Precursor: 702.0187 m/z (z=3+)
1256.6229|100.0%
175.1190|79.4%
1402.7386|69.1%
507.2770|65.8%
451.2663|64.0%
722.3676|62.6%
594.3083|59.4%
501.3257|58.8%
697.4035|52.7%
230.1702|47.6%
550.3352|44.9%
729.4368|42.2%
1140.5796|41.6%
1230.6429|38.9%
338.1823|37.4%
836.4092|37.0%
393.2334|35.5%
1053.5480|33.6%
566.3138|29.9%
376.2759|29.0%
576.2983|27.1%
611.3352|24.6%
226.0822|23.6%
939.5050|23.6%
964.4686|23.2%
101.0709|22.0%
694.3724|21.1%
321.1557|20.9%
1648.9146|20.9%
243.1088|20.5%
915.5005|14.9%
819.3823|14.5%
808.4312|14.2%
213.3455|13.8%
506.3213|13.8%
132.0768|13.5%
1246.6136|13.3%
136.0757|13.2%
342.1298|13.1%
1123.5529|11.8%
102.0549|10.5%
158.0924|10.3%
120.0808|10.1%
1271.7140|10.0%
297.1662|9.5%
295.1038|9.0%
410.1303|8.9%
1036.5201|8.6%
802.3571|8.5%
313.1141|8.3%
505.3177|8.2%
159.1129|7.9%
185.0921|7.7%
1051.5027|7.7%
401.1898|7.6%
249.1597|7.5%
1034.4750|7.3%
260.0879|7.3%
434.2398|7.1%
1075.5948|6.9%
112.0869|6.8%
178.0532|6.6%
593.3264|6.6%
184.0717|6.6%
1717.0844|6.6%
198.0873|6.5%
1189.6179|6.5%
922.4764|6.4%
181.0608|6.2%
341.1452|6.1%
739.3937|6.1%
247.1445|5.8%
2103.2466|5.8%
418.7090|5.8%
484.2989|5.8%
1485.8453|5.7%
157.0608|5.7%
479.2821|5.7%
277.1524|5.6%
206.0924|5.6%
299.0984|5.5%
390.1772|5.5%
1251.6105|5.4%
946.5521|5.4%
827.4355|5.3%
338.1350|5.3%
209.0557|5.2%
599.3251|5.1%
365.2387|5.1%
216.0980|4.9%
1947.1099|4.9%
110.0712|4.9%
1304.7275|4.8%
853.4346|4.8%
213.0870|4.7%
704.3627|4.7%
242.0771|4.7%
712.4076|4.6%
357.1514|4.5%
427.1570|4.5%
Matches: {"[TMT6plex]-YNSQNQSNNQFVLYR": "almost certain, 99%"}
Formula: C89[13C]4H139N26[15N]O29
Calculated mass: 2103.0337 Da
Precursor mass error: +0.3 ppm
Explained intensity: 58%
Source protein: Kininogen-1 (KNG1, P01042)
Position in protein: 44-58
Order taken from the database: N9-Q10
What each peak is:
imm Q 101.0709
imm R-NH3 112.0869
imm F 120.0808
imm Y 136.0757
y1-NH3 158.0924
y1 175.1190
SQ-H2O internal 198.0873
SQ internal 216.0980
whole tag 230.1702
QN internal 243.1088
FV internal 247.1445
LY-CO internal 249.1597
LY internal 277.1524
y2-NH3 321.1557
y2 338.1823
NNQ internal 357.1514
a1 365.2387
NQF internal 390.1772
b1 393.2334
y3-NH3 434.2398
y3 451.2663
a2 479.2821
b2 507.2770
y4 550.3352
a3 566.3138
b3-H2O 576.2983
b3 594.3083
a4 694.3724
y5 697.4035
b4-H2O 704.3627
b4 722.3676
y6-NH3 808.4312
b5-NH3 819.3823
b5 836.4092
y7-NH3 922.4764
y7 939.5050
b6 964.4686
b7-NH3 1034.4750
y8-NH3 1036.5201
b7 1051.5027
y8 1053.5480
y9-NH3 1123.5529
y9 1140.5796
y10-NH3 1251.6105

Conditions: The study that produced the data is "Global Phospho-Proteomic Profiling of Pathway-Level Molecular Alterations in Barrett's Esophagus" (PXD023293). The sample was sourced from Homo sapiens. The sample: material: esophageal biopsy; multiplexed: Barrett's esophagus, paired adjacent normal and non-Barrett's control biopsies. Proteins were digested with trypsin. Instrument for these spectra: Q Exactive HF-X. These are deconvoluted peaks, so an ion of higher charge, the precursor included, can appear at its 1+ m/z.